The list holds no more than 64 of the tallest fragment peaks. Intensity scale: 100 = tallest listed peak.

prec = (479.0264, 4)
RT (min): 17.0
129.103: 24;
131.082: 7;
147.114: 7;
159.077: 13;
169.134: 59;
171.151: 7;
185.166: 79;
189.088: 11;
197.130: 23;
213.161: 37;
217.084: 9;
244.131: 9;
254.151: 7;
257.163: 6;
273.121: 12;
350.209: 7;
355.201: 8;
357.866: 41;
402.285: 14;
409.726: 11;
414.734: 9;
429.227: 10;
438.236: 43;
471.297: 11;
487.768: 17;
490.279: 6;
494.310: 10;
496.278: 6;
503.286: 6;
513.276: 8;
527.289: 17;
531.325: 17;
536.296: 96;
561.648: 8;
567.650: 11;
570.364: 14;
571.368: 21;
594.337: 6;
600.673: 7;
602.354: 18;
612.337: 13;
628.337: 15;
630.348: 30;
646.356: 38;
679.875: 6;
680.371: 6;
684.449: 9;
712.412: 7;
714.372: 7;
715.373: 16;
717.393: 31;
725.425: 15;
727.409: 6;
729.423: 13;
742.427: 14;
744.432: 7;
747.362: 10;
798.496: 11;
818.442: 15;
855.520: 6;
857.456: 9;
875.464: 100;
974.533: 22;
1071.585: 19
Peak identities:
* 147.114 = y1 +K
* 402.285 = y3 +VR
* 531.325 = y4 +E
* 646.356 = y5 +D
* 717.393 = y6 +A
* 818.442 = y7 +T
* 409.726 = y7²⁺
* 875.464 = y8 +G
* 438.236 = y8²⁺
* 974.533 = y9 +V
* 487.768 = y9²⁺
* 1071.585 = y10 +P
* 536.296 = y10²⁺
* 357.866 = y10³⁺
* 679.875 = y13²⁺ +STV
* 496.278 = y14³⁺ +K
* 567.650 = y16³⁺ +VD
* 600.673 = y17³⁺ +V
* 213.161 = b2 +IV
* 129.103 = y1-H2O
* 257.163 = y4-H2O²⁺
* 857.456 = y8-H2O
* 429.227 = y8-H2O²⁺
* 527.289 = y10-H2O²⁺
* 725.425 = b7-H2O
* 185.166 = a2
* 131.082 = int GT-CO
* 159.077 = int GT
* 169.134 = int VP-CO
* 189.088 = int ST
* 197.130 = int VP
* 244.131 = int DK
* 254.151 = int PVG
* 355.201 = int PVGT
* 680.371 = y13²⁺ 13C
Candidates, best first:
1) IVVDKSTVPVGTADEVRK (prob. 0.99)
Formula: C83H145N23O28; Intensity explained: 73%; Bond coverage: 13 of 17; From protein: UDP-glucose 6-dehydrogenase (C3Y92_12650, A0A4P6I2H5); Position in protein: 115-132; Neutral mass: 1912.076 Da

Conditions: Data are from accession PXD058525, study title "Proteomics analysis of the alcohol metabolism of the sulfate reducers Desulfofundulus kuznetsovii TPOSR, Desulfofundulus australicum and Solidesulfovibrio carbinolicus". Sample details: material: cells; genotype: wild type; treatment: electron donor: methanol; dose: 20 mM; medium: sulfate basal medium with cobalt and vitamin B12; time: mid-exponential phase. The protease here was trypsin. Fragment spectra were generated by HCD and measured on Orbitrap Exploris 480.